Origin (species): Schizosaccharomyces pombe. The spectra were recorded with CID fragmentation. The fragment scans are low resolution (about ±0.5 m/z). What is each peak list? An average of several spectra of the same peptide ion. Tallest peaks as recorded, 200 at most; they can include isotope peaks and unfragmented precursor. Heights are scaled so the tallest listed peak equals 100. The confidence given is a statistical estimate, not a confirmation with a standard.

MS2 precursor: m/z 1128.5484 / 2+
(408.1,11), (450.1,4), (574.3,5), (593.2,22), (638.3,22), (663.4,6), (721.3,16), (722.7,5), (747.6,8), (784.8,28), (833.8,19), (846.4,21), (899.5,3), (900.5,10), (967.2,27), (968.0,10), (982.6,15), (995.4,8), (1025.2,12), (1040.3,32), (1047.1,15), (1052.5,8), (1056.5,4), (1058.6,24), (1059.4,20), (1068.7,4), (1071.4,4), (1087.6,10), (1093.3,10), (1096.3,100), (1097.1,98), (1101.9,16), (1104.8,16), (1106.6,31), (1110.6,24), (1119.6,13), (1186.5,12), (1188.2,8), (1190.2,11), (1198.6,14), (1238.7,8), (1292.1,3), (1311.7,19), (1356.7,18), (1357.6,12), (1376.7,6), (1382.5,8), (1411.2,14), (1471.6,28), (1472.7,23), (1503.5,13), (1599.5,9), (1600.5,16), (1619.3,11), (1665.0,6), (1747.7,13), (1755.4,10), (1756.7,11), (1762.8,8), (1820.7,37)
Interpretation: IPILGVC[Carbamidomethyl]M[Oxidation]GLQC[Carbamidomethyl]IFETM[Oxidation]GGK
Probability correct: 0.99
Modified residues: carbamidomethylation on C7, oxidation on M8, carbamidomethylation on C12 and oxidation on M17
Formula: C97H162N24O29S4
Monoisotopic mass: 2255.0822 Da
Cleavages seen: 11 of 19
Species: Schizosaccharomyces pombe
Order not fixed by the main ion series: I1-I3, L4-G5, G9-L10, C12-I13, M17-K20
Assignments: y4 (408.1); b6 (593.2); y6 (638.3); b8 (900.5); y17^2 (967.2); y9-H2O (1040.3); b10-H2O (1052.5); y9 (1058.6); y9 M+1 (1059.4); prec-H2O^2 (1119.6); y10 (1186.5); b11 (1198.6); y12 (1356.7); y12 M+1 (1357.6); b13 (1471.6); b13 M+1 (1472.7); y13 (1503.5); b15 (1747.7); y15 (1762.8)